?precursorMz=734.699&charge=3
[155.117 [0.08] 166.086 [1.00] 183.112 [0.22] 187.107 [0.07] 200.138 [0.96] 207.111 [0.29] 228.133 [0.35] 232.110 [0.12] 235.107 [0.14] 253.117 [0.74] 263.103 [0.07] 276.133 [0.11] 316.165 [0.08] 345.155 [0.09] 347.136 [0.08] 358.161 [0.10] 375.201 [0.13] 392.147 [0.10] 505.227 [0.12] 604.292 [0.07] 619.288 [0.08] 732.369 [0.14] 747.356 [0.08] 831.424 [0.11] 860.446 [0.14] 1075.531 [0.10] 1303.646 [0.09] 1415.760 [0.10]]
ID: NLFDELVLDKDLFQC[+57.0215]VSF, probability 90%
Modifications: carbamidomethylation on C15
Molecular formula: C101H152N22O31S
Intensity explained: 71%
Backbone bonds with an ion: 5 of 17
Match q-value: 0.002
Measured neutral mass: 2201.075 Da
Order not fixed by the main ion series: N1-L2, D4-V7, L8-V16
Identified fragments: 166.086 = y(1) | 200.138 = a(2) | 253.117 = y(2) | 228.133 = b(2) | 235.107 = y(2)-H2O | 375.201 = b(3) | 505.227 = LFDE internal | 276.133 = FQ internal | 831.424 = b(7) | 392.147 = FDE internal | 358.161 = DEL internal | 347.136 = C[+57.0215]VS internal | 187.107 = VS internal | 263.103 = FD internal

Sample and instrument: Protein digestion was performed with trypsin. Instrument of acquisition: Q Exactive Plus.